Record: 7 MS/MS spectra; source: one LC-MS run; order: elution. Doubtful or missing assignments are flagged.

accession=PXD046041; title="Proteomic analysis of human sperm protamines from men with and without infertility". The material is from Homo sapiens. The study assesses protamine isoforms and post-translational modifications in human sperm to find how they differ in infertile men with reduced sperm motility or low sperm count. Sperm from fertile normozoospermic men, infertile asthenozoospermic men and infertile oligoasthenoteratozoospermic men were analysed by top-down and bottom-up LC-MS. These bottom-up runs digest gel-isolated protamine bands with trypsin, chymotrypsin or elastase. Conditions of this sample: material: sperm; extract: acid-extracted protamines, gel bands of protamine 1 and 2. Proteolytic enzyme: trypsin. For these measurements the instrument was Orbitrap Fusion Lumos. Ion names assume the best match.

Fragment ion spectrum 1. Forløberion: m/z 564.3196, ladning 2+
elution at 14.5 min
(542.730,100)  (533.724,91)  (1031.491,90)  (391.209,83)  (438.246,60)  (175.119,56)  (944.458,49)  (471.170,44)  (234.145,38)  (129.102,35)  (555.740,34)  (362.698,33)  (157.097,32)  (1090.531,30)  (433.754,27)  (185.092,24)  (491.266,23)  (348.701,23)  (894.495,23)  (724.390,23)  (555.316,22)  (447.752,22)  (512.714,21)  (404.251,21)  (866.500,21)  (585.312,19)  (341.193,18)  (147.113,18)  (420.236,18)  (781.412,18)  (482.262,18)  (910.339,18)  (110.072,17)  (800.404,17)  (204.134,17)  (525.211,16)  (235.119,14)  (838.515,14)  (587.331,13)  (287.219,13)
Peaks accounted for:
110.072,imm(H)
129.102,y1-H2O
147.113,y1
234.145,y2
362.698,b5^2
391.209,b6^2
404.251,y4
447.752,b7^2
482.262,b8-H2O^2
491.266,b8^2
555.316,prec-H2O^2
587.331,b4
724.390,b5
781.412,b6
866.500,a7
894.495,b7
Best hit: RLW[Dioxidation]VHGLSK (confidence 0.85)
Formula: C51H82N16O13; Order not fixed by the main ion series: R1-V4

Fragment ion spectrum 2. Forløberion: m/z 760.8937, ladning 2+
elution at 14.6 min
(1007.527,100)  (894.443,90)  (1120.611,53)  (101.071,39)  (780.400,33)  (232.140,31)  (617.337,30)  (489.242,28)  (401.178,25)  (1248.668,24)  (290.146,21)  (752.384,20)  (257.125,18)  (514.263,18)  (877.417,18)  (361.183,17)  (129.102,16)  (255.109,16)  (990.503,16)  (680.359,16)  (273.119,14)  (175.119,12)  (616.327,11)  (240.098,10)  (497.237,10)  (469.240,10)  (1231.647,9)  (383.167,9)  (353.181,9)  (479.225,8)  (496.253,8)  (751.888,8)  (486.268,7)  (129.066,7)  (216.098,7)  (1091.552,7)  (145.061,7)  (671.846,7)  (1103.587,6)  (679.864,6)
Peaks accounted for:
101.071,imm(Q)
145.061,b2
175.119,y1
216.098,int SQ
232.140,y2
255.109,b3-H2O
257.125,int QQ
273.119,b3
361.183,y3
383.167,b4-H2O
401.178,b4
486.268,a5
489.242,y4
496.253,b5-H2O
497.237,b5-NH3
514.263,b5
616.327,y10-NH3^2
617.337,y5
679.864,y11-H2O^2
680.359,y11-NH3^2
751.888,prec-H2O^2
752.384,prec-NH3^2
780.400,y6
877.417,y7-NH3
894.443,y7
990.503,y8-NH3
1007.527,y8
1103.587,y9-NH3
1120.611,y9
1231.647,y10-NH3
1248.668,y10
Best hit: GSQQLLNYKQEGR (confidence 0.99)
Formula: C64H105N21O22; Taxon: Homo sapiens; Termini: one end was not made by the enzyme; Order not fixed by the main ion series: G1-S2

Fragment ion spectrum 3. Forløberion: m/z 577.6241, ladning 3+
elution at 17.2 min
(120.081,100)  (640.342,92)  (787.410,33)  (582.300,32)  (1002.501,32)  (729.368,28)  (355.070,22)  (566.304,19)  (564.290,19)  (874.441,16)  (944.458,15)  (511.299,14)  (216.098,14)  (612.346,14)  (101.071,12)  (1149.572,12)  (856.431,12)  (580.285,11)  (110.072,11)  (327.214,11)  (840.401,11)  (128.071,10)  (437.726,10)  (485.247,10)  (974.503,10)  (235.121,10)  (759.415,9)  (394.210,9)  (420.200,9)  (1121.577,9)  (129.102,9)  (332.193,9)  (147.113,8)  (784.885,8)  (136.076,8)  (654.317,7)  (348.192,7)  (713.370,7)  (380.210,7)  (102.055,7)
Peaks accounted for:
101.071,imm(Q)
102.055,imm(E)
110.072,imm(H)
120.081,imm(F)
129.102,y1-H2O
147.113,y1
216.098,int SQ
327.214,b3
332.193,y3
394.210,b7^2
437.726,b8^2
485.247,y4
511.299,b5
582.300,y5
612.346,a6
640.342,b6
729.368,y6
759.415,a7
787.410,b7
840.401,y7-NH3
856.431,b8-H2O
874.441,b8
944.458,y8
974.503,a9
1002.501,b9
1121.577,a10
1149.572,b10
Best hit: GRLPSEFSQFPH[Oxidation]GQK (confidence 0.70)

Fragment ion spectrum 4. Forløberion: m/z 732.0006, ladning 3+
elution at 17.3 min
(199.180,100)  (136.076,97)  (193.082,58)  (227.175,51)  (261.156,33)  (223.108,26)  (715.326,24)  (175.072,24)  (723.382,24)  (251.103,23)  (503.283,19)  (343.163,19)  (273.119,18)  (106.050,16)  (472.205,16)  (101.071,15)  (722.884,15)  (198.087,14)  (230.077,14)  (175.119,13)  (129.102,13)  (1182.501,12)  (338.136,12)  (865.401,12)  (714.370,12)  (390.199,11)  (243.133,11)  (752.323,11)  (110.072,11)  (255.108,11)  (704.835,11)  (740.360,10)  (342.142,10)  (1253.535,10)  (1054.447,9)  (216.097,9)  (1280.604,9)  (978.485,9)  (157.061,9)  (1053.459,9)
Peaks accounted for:
101.071,imm(Q)
106.050,y1
110.072,imm(H)
136.076,imm(Y)
175.072,y2-H2O
193.082,y2
198.087,int SQ-H2O
199.180,a2
216.097,int SQ
223.108,int SY-CO
227.175,b2
243.133,int LE
251.103,int SY
255.108,int SGQ-H2O
273.119,int SGQ
338.136,y3-H2O
704.835,b13^2
740.360,b14^2
865.401,b8
978.485,b9
1280.604,b12
Best hit: LLEGEDAHLSSQQASGQSYSS (confidence 0.90)
Formula: C90H140N26O38; Taxon: Homo sapiens; Termini: one end was not made by the enzyme; Order not fixed by the main ion series: E3-H8, S10-Q12, S15-Y19

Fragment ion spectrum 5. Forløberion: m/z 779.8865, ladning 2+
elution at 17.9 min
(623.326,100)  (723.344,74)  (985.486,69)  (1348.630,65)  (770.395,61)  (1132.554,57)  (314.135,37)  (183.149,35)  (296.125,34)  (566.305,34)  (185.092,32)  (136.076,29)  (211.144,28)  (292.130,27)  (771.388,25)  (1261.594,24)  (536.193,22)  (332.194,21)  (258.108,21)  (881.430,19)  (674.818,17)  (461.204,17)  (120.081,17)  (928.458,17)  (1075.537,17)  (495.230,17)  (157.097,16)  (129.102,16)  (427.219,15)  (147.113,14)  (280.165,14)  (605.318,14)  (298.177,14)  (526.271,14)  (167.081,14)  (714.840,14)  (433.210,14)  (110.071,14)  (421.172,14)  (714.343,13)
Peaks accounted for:
110.071,imm(H)
120.081,imm(F)
129.102,y1-H2O
147.113,y1
157.097,int PS-CO
167.081,int PS-H2O
183.149,a2
185.092,int PS
211.144,b2
280.165,b3-H2O
296.125,int PSE-H2O
298.177,b3
314.135,int PSE
332.194,y3
427.219,b4
461.204,int PSEF
526.271,y4
623.326,y5
674.818,y11^2
714.343,y12-H2O^2
714.840,y12-H2O^2 isotope
723.344,y12^2
770.395,y6
881.430,y7-NH3
985.486,y8
1132.554,y9
1261.594,y10
1348.630,y11
Best hit: LPSEFSQFPH[Carbamidomethyl]GQK (confidence 0.75)

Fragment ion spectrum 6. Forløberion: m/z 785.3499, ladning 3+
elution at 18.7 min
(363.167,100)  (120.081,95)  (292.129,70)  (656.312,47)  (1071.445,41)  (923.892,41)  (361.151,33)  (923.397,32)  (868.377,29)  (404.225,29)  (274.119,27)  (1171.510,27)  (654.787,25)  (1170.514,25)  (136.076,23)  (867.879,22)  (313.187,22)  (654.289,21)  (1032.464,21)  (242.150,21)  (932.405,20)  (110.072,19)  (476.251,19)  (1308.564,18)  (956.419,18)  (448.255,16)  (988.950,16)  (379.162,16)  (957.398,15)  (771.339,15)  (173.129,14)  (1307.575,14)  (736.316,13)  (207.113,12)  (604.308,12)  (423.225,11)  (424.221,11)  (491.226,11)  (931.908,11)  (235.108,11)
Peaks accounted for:
110.072,imm(H)
120.081,imm(F)
136.076,imm(Y)
207.113,int SF-CO
235.108,int SF
242.150,int IQ
274.119,b3-H2O
292.129,b3
361.151,b4-H2O
379.162,b4
404.225,y3
476.251,int FSIQ
654.289,y11^2
654.787,y11^2 isotope
656.312,y5
771.339,y6
867.879,y14^2
868.377,y14^2 isotope
923.397,y15-NH3^2
923.892,y15-NH3^2 isotope
931.908,y15^2
932.405,y15^2 isotope
956.419,y8
1071.445,y9
1170.514,y10
1171.510,y10 isotope
1307.575,y11
Best hit: GSFSIQYTYHVDANDHDQSR[Methyl] (confidence 0.60); GSFSIQYTYHVDANDHD[Methyl]QSR (confidence 0.25)
Taxon: Homo sapiens

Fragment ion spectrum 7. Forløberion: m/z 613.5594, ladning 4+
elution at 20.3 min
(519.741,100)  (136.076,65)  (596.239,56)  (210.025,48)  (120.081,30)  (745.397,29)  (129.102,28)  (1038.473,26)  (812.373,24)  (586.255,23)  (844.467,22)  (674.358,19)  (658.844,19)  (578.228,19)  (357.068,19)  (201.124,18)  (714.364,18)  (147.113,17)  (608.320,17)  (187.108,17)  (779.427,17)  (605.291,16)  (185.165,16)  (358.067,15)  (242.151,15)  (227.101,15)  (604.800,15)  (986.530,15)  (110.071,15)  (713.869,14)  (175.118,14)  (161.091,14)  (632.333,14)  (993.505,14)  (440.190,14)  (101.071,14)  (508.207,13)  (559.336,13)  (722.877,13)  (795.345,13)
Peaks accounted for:
101.071,a1
136.076,imm(Y)
175.118,y1
440.190,b5-H2O
559.336,y4
608.320,y10^2
658.844,y11^2
674.358,y5
713.869,y12-H2O^2
714.364,y12-NH3^2
722.877,y12^2
745.397,y6
779.427,y13^2
844.467,y7
Best hit: QGGSQSSYVLQTEELVAN[Deamidated]KQQR (confidence 0.75); QGGSQSSYVLQTEELVANKQQ[Deamidated]R (confidence 0.05); QGGSQSSYVLQTEELVANKQ[Deamidated]QR (confidence 0.05)
Taxon: Homo sapiens